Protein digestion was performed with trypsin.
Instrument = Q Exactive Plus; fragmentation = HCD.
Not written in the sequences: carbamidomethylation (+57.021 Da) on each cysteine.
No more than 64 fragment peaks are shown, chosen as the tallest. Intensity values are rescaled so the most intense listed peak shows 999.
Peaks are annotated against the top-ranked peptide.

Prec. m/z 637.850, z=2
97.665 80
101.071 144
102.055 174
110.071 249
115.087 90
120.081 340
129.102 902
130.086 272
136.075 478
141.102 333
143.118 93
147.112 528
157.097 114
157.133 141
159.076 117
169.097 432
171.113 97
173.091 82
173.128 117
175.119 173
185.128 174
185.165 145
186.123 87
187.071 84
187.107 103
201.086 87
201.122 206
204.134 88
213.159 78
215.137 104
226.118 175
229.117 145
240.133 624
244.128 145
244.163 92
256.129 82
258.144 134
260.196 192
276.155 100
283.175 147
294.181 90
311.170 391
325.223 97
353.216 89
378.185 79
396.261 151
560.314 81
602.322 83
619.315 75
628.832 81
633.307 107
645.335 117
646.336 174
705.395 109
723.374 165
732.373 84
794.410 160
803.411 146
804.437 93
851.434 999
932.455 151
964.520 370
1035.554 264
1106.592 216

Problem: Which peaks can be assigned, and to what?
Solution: Q immonium at 101.071; Y immonium at 136.075; a2+ at 141.102; b2+ at 169.097; y1+ at 175.119; b3+ at 240.133; a4+ at 283.175; b4+ at 311.170; PAAI internal at 353.216; y5+ at 560.314; y12++ at 602.322; p-H2O++ at 628.832; y6+ at 723.374; y7+ at 794.410; y8+ at 851.434; y9+ at 964.520; y10+ at 1035.554; y11+ at 1106.592

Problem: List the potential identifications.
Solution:
1. APAAIGAYSQAVR [0.90]

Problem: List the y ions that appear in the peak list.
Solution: y1, y5, y6, y7, y8, y9, y10, y11 and y12.